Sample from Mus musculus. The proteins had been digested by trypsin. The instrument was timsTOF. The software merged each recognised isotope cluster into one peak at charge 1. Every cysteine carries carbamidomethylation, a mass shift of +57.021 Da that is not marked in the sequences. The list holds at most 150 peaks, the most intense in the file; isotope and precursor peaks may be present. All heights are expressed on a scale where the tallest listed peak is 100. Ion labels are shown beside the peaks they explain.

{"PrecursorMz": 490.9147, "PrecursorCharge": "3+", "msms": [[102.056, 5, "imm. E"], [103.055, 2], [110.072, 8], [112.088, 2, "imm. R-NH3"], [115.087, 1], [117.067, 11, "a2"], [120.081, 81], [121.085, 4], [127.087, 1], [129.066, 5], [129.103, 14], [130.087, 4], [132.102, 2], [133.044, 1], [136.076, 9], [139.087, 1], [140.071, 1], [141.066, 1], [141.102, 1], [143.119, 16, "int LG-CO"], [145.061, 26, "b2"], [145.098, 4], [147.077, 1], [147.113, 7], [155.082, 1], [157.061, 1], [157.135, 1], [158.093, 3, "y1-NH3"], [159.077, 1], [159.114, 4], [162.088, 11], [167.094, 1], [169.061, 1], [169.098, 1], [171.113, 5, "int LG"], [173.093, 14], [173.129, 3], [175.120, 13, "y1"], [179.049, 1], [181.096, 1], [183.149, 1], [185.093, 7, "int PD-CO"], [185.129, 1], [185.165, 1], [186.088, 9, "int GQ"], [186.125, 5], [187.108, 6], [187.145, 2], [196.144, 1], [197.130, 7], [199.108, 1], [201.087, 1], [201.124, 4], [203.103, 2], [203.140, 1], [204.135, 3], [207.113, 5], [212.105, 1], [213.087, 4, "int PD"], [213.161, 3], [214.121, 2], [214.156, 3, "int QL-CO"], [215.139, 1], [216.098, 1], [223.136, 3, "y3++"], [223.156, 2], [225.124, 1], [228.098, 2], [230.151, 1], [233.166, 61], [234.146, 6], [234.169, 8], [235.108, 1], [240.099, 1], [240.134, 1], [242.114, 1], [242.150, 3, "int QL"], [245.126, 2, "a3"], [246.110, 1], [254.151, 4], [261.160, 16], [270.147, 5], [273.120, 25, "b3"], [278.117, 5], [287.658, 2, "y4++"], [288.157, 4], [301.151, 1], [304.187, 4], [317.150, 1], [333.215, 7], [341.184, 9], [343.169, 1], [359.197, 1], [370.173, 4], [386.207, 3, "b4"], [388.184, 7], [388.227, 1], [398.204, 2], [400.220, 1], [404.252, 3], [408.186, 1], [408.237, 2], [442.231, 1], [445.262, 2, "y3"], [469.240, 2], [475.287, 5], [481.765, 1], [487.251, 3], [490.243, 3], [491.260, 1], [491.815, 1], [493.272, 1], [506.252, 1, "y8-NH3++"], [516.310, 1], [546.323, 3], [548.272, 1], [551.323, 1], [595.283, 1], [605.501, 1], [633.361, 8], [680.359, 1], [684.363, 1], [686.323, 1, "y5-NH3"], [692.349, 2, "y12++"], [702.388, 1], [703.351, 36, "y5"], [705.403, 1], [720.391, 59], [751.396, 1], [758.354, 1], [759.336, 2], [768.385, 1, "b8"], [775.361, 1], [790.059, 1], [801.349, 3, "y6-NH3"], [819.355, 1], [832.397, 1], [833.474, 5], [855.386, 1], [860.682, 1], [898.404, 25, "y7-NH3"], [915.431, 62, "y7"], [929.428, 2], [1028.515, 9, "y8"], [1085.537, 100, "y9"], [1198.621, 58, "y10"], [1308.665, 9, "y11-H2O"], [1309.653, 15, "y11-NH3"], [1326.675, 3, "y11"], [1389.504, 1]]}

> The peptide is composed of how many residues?
Length: 13 residues.

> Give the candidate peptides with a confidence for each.
SGQLGLPDEENRR
Confidence: almost certain

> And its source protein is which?
Secretogranin-2 (Scg2, Q03517), residues 287 to 299.

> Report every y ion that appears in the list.
y1, y3, y4, y5, y7, y8, y9, y10, y11 and y12.